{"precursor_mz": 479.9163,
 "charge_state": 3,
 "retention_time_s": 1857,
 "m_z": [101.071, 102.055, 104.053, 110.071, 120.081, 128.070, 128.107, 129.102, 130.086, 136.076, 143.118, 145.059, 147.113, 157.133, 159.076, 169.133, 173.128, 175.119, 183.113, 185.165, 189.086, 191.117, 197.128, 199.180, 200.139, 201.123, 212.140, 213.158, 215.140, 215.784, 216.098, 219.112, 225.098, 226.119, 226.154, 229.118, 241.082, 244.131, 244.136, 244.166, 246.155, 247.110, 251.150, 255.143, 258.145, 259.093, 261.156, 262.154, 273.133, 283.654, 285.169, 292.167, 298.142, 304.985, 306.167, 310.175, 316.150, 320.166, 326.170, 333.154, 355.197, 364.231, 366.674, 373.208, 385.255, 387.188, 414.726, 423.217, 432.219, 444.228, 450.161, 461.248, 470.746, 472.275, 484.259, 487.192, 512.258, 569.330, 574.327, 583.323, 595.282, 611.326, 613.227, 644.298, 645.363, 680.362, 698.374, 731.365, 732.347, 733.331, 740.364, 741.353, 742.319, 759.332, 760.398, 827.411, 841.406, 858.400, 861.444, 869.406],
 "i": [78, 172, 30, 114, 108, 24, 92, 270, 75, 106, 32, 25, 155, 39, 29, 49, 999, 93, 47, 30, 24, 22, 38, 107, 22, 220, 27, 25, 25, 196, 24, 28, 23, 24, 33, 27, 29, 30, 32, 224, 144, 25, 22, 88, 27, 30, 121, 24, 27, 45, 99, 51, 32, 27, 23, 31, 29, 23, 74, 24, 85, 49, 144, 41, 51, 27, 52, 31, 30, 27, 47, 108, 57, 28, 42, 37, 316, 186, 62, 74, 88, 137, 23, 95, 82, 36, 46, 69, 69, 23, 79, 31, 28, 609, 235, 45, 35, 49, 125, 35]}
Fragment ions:
102.055 imm. E
129.102 y1-H2O
130.086 y1-NH3
147.113 y1
226.154 y2-H2O
244.166 y2
285.169 y5++
306.167 b6++
355.197 y3-H2O
373.208 y3
472.275 y4
484.259 a5
512.258 b5
569.330 y5
611.326 b6
680.362 y6-H2O
698.374 y6
740.364 b7
827.411 y7
869.406 b8
What it could be: {"RPGSNVEEPVEPK": "99%"}
Mods: none | Formula: C61H100N18O22 | Calculated monoisotopic mass: 1436.7260 Da | Precursor error: +0.8 ppm | Matched intensity: 26% | Cleavages seen: 8 of 12 | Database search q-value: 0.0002

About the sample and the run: The protease used was trypsin. Which instrument and fragmentation? Q Exactive HF-X and HCD.